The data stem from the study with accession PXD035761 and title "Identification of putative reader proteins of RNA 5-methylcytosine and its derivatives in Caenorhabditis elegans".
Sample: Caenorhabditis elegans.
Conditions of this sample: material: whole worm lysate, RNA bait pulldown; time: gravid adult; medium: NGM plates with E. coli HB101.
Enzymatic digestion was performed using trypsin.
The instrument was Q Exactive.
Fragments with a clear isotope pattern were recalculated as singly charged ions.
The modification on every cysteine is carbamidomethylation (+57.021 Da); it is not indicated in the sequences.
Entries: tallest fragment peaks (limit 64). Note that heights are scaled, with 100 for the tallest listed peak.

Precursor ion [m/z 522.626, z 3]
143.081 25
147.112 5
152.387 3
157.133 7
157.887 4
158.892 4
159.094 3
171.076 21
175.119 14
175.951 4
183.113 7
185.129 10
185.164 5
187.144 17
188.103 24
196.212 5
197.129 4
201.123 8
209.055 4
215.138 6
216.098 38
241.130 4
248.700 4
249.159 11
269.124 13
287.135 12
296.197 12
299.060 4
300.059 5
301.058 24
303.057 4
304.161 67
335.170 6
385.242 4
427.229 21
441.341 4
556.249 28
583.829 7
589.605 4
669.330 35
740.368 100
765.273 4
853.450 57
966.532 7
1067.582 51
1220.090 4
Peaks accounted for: y1 (175.119); y2 (304.161); y4 (556.249); y5 (669.330); y5++ (335.170); y6 (740.368); y7 (853.450); y7++ (427.229); y8 (966.532); y9 (1067.582); y10++ (583.829); b2 (216.098); b3 (287.135); b3-H2O (269.124); a2 (188.103); int AL-CO (157.133); int VT-H2O (183.113); int AL (185.129); int TL-CO (187.144); int TL-H2O (197.129); int VT (201.123); int TL (215.138); int TALV (385.242)
Match: NTALVTLIALHDER
Reliability: confident
Modified residues: none; Matched intensity: 76%; Bond coverage: 11 of 13; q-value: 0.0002; Protein match: TOG domain-containing protein (gcn-1, B3CJ34); Protein's organism: Caenorhabditis elegans; Residues the ladder does not order: N1-T2, H11-D12